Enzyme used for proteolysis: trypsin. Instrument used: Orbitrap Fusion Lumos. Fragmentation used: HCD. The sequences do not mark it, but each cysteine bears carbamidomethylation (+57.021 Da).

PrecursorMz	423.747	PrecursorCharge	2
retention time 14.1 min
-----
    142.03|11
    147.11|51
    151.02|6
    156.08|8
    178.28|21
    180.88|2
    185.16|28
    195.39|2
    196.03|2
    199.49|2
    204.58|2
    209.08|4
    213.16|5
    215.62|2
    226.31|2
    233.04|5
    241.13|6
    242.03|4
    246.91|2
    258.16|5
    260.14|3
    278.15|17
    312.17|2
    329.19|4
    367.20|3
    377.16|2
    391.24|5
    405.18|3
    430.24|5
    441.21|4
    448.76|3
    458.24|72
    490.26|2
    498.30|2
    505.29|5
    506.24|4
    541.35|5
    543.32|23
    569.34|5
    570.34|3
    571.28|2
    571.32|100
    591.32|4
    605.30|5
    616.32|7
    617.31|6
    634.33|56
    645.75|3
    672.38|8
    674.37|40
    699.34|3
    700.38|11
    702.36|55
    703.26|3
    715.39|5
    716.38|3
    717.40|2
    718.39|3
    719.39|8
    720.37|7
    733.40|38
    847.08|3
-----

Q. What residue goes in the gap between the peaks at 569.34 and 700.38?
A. Subtraction gives 131.04, which matches the residue mass of methionine (M) (131.04).

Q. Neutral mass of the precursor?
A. 845.479 Da, from (m/z − 1.00728) × 2.

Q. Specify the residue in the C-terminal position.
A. Lysine, K.

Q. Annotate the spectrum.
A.
634.33 → y5
147.11 → y1
733.40 → y6
185.16 → a2
278.15 → y2
700.38 → b6
672.38 → a6
616.32 → y5-18
617.31 → y5-17
569.34 → b5
715.39 → y6-18
541.35 → a5
505.29 → y4
213.16 → b2
367.20 → y6^2
260.14 → y2-18
716.38 → y6-17
498.30 → b4

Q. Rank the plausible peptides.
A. LVERAMK
How sure: confident
Other possibilities: none
Further peaks fit a co-eluting peptide: TRAELMK, charge 2, m/z 424.74; its peaks: b2 258.16, b3 329.19, y3 391.24, b4 458.24, b5 571.32, y5 591.32, b6 702.36